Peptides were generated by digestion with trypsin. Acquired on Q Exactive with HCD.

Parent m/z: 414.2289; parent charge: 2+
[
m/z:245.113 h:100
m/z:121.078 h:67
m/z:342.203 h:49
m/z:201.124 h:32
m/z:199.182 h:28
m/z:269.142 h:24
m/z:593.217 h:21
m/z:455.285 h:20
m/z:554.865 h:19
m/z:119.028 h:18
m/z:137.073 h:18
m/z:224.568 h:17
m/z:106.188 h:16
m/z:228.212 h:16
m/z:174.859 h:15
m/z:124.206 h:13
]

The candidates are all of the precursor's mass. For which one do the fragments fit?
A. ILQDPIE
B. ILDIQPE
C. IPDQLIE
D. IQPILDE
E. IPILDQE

Choice B, ILDIQPE. Matched b and y ion counts: 0 for A, 3 for B, 0 for C, 0 for D and 0 for E.

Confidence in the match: high, 95%
Matched peaks:
m/z 245.113: y2
m/z 342.203: b3
m/z 455.285: b4
m/z 199.182: a2